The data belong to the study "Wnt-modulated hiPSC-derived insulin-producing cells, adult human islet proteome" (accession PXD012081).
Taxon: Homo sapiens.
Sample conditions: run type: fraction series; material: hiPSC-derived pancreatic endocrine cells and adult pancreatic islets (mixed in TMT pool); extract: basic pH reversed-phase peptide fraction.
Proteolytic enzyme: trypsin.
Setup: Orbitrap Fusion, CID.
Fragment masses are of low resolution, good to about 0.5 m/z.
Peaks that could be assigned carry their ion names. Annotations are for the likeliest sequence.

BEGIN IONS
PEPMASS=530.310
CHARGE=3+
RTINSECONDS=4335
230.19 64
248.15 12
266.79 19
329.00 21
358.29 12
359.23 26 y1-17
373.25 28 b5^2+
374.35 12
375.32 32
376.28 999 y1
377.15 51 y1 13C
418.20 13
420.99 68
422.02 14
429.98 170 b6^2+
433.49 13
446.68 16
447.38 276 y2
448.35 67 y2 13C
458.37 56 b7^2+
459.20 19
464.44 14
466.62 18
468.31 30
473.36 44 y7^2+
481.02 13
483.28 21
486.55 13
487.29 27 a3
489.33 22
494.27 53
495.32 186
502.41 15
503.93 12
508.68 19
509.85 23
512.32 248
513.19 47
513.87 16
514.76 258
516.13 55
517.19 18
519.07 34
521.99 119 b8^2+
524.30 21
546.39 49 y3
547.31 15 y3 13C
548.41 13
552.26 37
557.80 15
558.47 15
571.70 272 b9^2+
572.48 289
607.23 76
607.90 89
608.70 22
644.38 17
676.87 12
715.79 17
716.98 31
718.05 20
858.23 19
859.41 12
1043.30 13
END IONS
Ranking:
- [TMT6plex]-GMPETLGQVAK[TMT6plex]	high, 99%
Modifications: a TMT 6/10/11-plex tag on the N-terminus and a TMT 6/10/11-plex tag on K11
Molecular formula: C64[13C]8H123N15[15N]2O20S
Calculated mass: 1587.9060 Da
Explained intensity: 51%
Backbone bonds with an ion: 7 of 10
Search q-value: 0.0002
From protein: TELO2-interacting protein 2 (TTI2, Q6NXR4)
Residues: 77-87
Measured neutral mass: 1587.908 Da
Residues whose order the peaks leave open: G1-E4